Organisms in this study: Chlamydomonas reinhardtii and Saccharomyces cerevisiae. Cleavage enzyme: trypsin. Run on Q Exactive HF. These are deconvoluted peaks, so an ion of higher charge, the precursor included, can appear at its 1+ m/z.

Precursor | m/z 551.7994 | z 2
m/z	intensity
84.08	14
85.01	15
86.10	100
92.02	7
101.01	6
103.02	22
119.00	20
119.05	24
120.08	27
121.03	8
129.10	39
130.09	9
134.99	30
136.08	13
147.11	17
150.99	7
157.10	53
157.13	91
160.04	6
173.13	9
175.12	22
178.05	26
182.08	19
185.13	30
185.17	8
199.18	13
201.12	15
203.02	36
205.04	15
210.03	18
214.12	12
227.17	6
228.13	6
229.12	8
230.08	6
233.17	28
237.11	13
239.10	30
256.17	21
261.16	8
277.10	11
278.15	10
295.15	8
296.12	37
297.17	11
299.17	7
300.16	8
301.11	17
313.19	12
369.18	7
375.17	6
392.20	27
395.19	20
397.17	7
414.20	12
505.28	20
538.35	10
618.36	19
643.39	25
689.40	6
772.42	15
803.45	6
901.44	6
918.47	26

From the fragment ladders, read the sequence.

For precursor m/z 551.7994 and charge 2+: neutral mass 1101.584 Da.

Take water plus a proton (19.018) as the start and read the y series from the C-terminus:
y1 147.11: +128.09 = K
y2 278.15: +131.04 = M
y3 392.20: +114.05 = N
y4 505.28: +113.08 = L/I
y5 618.36: +113.08 = L/I
y6 689.40: +71.04 = A
y7 803.45: +114.05 = N
y8 918.47: +115.02 = D
Subtracting the last y ion from MH+: 184.12 = a gap, perhaps A + L/I

Reading from the N-terminal end, the b series starts at a proton (1.007):
b2 185.13: +184.12 = a gap, perhaps A + L/I
b3 300.16: +115.03 = D
b4 414.20: +114.04 = N

So far the sequence reads <184.12>DNALLNMK, with masses in place of the unread parts. Leu and Ile weigh the same, so both are written L.

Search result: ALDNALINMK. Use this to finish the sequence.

AL weighs 184.121, for the gap of 184.12.
Calculated mass 1101.585 Da; observed 1101.584 Da.

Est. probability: 99%
Ions assigned: 147.11 is y1+; 278.15 is y2+; 392.20 is y3+; 505.28 is y4+; 618.36 is y5+; 689.40 is y6+; 803.45 is y7+; 918.47 is y8+; 185.13 is b2+; 300.16 is b3+; 414.20 is b4+; 129.10 is y1-H2O+; 130.09 is y1-NH3+; 375.17 is y3-NH3+; 901.44 is y8-NH3+; 397.17 is b4-NH3+; 157.13 is a2+; 299.17 is internal-NAL; 301.11 is internal-DNA; 84.08 is Imm-K-NH3; 86.10 is Imm-L/I